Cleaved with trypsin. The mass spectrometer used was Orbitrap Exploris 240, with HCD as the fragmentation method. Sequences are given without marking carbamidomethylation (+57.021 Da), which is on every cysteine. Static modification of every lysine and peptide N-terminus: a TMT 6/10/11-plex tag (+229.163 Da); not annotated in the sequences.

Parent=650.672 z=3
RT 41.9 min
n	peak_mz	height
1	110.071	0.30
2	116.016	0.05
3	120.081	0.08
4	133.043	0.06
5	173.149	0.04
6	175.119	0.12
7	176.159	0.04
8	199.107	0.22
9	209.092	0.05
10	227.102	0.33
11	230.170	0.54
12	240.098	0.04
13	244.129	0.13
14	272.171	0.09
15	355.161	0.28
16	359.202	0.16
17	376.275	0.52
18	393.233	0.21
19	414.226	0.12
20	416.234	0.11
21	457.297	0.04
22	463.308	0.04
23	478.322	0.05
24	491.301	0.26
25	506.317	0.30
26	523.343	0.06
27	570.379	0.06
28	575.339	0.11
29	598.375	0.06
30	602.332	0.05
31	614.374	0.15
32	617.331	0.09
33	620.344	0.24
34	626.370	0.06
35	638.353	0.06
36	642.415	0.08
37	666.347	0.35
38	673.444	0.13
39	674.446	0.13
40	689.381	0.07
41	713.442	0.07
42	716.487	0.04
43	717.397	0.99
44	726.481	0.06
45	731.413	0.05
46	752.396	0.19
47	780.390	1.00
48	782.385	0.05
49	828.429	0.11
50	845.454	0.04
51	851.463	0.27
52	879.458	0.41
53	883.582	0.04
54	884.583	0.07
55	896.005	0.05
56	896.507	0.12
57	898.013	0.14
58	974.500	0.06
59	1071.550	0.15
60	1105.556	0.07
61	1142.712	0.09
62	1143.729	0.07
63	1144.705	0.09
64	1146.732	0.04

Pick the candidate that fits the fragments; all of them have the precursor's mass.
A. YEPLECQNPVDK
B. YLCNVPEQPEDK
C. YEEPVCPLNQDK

B (YLCNVPEQPEDK).

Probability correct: 99%
Fragment matches:
m/z 133.04: imm. C(cam)
m/z 199.11: int PE-CO
m/z 209.09: int PE-H2O
m/z 227.10: int PE
m/z 230.17: cleaved tag
m/z 355.16: int PEQ
m/z 359.20: y4++
m/z 376.28: y1+
m/z 393.23: b1+
m/z 414.23: y5-H2O++
m/z 478.32: a2+
m/z 491.30: y2+
m/z 506.32: b2+
m/z 602.33: y3-H2O+
m/z 620.34: y3+
m/z 638.35: a3+
m/z 666.35: b3+
m/z 717.40: y4+
m/z 752.40: a4+
m/z 780.39: b4+
m/z 828.43: y5-NH3+
m/z 845.45: y5+
m/z 851.46: a5+
m/z 879.46: b5+
m/z 974.50: y6+
m/z 1071.55: y7+
m/z 1105.56: b7+